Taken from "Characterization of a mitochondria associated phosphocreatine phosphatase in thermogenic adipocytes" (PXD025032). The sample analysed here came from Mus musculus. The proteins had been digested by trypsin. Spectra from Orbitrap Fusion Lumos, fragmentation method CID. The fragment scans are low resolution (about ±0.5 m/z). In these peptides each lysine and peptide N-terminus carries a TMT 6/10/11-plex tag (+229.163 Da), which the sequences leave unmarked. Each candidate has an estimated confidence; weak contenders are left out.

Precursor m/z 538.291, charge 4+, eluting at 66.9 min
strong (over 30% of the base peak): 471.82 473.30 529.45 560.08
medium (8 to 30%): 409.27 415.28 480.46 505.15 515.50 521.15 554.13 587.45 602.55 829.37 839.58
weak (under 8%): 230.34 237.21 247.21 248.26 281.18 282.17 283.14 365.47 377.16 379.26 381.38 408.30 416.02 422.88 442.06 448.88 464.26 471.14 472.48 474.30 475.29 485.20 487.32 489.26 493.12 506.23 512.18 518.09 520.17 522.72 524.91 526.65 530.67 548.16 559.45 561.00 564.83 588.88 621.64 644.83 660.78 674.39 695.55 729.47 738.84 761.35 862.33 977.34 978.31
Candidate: EDEASTDVDEKPK (prob. 99%)
PTMs: only the fixed ones | Chemical formula: C83[13C]12H155N18[15N]3O34 | Explained intensity: 35% | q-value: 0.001 | Neutral mass: 2149.135 Da | Residues the ladder does not order: E1-D2, E3-A4, V8-E10, P12-K13
Fragment assignments:
473.30 y2 +PK
695.55 y8(2+)
560.08 y11(3+) +EAS
674.39 b4
761.35 b5 +S
862.33 b6 +T
977.34 b7 +D
489.26 b7(2+)
660.78 b10(2+) +VDE
839.58 b11(2+) +K
480.46 y4(2+) or b7-H2O(2+)
587.45 y6(2+) or b9-H2O(2+)
978.31 b7+i